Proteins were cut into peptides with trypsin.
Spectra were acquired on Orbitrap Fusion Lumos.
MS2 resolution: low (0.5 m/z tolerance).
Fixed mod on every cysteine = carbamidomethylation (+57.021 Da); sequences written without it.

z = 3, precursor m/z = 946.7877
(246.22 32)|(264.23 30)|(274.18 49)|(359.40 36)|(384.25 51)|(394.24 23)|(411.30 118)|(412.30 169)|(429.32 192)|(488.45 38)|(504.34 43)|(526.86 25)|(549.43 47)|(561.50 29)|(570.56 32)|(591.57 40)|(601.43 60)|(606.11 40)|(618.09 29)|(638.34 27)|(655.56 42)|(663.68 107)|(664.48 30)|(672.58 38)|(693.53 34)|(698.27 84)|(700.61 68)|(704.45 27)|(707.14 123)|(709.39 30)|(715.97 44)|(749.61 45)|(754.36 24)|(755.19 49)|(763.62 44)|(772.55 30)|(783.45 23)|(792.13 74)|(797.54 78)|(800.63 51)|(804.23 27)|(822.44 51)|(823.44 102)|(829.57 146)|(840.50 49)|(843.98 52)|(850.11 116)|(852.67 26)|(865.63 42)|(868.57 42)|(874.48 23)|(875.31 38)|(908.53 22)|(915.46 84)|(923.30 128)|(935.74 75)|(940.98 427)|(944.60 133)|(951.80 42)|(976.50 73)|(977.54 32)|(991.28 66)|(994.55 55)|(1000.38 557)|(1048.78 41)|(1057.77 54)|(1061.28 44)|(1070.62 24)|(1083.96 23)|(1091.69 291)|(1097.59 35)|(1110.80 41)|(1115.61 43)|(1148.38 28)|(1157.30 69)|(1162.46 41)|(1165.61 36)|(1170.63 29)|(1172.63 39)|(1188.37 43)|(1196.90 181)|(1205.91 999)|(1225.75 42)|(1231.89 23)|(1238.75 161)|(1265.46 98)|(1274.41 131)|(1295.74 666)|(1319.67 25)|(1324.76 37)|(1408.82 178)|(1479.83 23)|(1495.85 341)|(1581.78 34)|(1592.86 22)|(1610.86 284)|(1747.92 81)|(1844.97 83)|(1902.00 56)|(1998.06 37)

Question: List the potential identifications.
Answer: QYHPEANPGPHDSLGFFDEVLELAR (confidence 0.99)

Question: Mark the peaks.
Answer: y2 at 246.22, a2 at 264.23, b2-18 at 274.18, y3 at 359.40, b3-18 at 411.30, b3 at 429.32, y4 at 488.45, y5 at 601.43, b5-17 at 638.34, b12-18^2 or b12-17^2 at 663.68, b12^2 at 672.58, y6 at 700.61, b13-18^2 at 707.14, b6-17 at 709.39, b13^2 at 715.97, b14^2 at 772.55, b7-18 at 822.44, b7-17 at 823.44, y7 at 829.57, b7 at 840.50, y23^3 at 850.11, y16^2 at 923.30, p-18^3 at 940.98, y8 at 944.60, y17^2 at 951.80, b9-18 at 976.50, b9 at 994.55, y18^2 at 1000.38, y9 at 1091.69, y21^2 at 1157.30, y22-18^2 at 1196.90, y22^2 at 1205.91, y10 at 1238.75, y23-18^2 at 1265.46, y23^2 at 1274.41, y11 at 1295.74, y12 at 1408.82, y13 at 1495.85, y14-18 at 1592.86, y14 at 1610.86, y15 or b16 at 1747.92, y16 at 1844.97, y17 at 1902.00

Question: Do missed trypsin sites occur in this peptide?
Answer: Missed sites: 0.

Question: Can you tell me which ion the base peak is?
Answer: At m/z 1205.91: y22^2, corresponding to the last 22 residues (PEANPGPHDSLGFFDEVLELAR), charge 2+.

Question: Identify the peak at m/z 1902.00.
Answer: The ion at m/z 1902.00 is y17, corresponding to the last 17 residues (GPHDSLGFFDEVLELAR), charge 1+.